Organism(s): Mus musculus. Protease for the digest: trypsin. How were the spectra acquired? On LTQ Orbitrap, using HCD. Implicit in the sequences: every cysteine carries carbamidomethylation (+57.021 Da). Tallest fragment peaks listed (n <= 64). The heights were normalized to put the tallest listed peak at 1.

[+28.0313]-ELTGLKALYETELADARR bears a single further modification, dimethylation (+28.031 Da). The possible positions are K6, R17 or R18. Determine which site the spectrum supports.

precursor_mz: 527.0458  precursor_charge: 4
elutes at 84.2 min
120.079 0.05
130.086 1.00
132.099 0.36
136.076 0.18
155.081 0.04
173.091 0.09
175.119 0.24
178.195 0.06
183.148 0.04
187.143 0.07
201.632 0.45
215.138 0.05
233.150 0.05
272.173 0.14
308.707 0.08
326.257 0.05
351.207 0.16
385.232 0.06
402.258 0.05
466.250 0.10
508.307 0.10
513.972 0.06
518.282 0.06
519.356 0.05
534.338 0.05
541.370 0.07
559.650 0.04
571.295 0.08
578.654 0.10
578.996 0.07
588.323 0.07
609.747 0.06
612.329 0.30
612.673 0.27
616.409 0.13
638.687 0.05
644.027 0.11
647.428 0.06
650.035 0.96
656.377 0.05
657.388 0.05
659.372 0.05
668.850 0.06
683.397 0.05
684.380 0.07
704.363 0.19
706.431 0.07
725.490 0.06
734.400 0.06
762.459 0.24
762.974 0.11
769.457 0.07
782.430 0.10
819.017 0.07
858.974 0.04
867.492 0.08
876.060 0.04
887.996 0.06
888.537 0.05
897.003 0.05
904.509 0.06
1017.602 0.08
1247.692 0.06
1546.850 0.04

The modification sits at K6, so the peptide is [+28.0313]-ELTGLK[+28.0313]ALYETELADARR. Take y3++ at 201.632, y6++ at 351.207 and y12++ at 704.363: this evidence fits K6 and not R17. The site that agrees with y1+ at 175.119, y3++ at 201.632 and y12++ at 704.363 is K6 and not R18.

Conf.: 0.90
Identified fragments: y1+ +R at 175.119, y3+ +AR at 402.258, y3++ at 201.632, y5+ +AD at 588.323, y6++ +L at 351.207, y8++ +TE at 466.250, y11++ +LYE at 668.850, y12++ +A at 704.363, y13++ +K[+28.0313] at 782.430, y14+++ +L at 559.650, y15+++ +G at 578.654, y17+++ +LT at 650.035, y3-NH3+ at 385.232, y5-NH3+ at 571.295, y6-H2O+ at 683.397, y6-NH3+ at 684.380, y15-NH3++ at 858.974, a1+ at 130.086, internal LT-CO at 187.143, internal LT at 215.138, Y immonium at 136.076